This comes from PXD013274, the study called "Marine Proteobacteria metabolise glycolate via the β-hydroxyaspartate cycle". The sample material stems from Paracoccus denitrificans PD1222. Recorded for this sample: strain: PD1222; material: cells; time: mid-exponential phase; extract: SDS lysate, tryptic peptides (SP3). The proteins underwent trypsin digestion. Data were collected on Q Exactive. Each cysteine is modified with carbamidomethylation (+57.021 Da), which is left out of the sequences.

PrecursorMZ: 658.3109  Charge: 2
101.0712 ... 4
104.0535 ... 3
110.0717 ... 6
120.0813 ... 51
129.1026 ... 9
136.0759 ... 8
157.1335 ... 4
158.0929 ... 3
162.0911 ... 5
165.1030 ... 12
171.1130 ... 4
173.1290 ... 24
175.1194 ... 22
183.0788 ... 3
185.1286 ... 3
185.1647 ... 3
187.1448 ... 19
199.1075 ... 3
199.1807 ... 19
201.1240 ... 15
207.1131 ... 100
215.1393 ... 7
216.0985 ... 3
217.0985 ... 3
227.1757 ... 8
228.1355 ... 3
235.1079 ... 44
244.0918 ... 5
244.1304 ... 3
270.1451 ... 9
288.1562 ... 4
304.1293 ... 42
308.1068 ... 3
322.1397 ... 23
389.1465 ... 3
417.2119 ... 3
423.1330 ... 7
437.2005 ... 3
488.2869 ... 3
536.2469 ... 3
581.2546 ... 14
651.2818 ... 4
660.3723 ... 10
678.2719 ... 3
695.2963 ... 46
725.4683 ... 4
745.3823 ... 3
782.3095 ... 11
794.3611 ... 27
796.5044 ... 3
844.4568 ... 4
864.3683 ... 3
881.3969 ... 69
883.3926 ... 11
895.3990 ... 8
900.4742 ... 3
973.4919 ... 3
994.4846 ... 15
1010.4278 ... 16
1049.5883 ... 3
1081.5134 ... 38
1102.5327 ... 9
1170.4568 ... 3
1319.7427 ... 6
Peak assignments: 175.1194 -> y1 | 437.2005 -> y3 | 581.2546 -> y5 | 695.2963 -> y6 | 794.3611 -> y7 | 881.3969 -> y8 | 994.4846 -> y9 | 1081.5134 -> y10 | 235.1079 -> b2 | 322.1397 -> b3 | 158.0929 -> y1-NH3 | 678.2719 -> y6-NH3 | 864.3683 -> y8-NH3 | 217.0985 -> b2-H2O | 304.1293 -> b3-H2O | 417.2119 -> b4-H2O | 207.1131 -> a2 | 173.1290 -> int SL-CO | 201.1240 -> int SL | 270.1451 -> int SLS-H2O | 288.1562 -> int SLS | 104.0535 -> imm. M | 120.0813 -> imm. F
Proposed peptide: SFSLSVNGSMMR (prob. 99%)
Mods: none | Intensity explained: 70% | Bonds covered: 8 of 11 | Observed mass: 1314.607 Da | Residues the ladder does not order: S1-F2, G8-S9